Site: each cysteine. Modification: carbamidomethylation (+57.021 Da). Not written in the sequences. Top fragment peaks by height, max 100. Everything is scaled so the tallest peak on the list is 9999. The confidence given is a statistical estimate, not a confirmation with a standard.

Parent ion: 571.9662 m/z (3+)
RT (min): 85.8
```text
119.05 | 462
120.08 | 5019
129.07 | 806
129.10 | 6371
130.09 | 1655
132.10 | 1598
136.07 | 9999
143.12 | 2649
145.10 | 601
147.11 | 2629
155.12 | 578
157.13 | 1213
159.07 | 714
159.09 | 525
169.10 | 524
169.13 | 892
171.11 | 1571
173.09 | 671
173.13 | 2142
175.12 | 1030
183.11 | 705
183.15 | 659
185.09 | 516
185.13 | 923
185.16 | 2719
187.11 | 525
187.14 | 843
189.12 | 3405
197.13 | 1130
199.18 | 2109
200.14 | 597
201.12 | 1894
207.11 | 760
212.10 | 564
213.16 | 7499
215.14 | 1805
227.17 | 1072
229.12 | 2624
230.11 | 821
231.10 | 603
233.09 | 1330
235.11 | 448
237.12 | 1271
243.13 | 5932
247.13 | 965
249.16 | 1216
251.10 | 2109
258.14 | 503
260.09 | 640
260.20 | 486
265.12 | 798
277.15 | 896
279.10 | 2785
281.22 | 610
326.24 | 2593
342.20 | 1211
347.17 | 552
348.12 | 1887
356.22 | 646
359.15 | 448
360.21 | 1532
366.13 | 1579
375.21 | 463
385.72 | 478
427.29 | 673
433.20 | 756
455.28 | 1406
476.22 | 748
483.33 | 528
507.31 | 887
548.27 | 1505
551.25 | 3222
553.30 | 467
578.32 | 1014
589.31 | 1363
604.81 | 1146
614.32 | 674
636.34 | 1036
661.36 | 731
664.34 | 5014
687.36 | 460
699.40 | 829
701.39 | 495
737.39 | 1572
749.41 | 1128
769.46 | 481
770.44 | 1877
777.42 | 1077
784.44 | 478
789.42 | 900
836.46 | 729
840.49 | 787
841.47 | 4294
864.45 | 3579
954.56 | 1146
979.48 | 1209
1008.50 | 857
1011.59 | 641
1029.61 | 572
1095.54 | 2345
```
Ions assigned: [(120.08, "immonium F"), (129.07, "b2"), (129.10, "y1-H2O"), (130.09, "y1-NH3"), (136.07, "immonium Y"), (147.11, "y1"), (212.10, "b3-H2O"), (230.11, "b3"), (258.14, "ISG internal"), (260.09, "SGD internal"), (359.15, "SGDV internal"), (507.31, "y4"), (548.27, "y10^2+"), (604.81, "y11^2+"), (636.34, "y5"), (661.36, "y12^2+"), (737.39, "y6"), (836.46, "y7"), (1008.50, "y9"), (1095.54, "y10")]
Interpretation: GATYLISGDVTEFGRK
Confidence: 0.99
Modified residues: none | Chemical formula: C76H120N20O25 | Calculated mass: 1712.8733 Da | Mass error: +2.0 ppm | Bonds covered: 11 of 15 | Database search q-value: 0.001 | Neutral mass: 1712.877 Da | Residues whose order the peaks leave open: G1-A2, G8-D9, F13-R15

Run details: The peptides result from digestion with trypsin. MS/MS on Q Exactive Plus, fragmentation by HCD.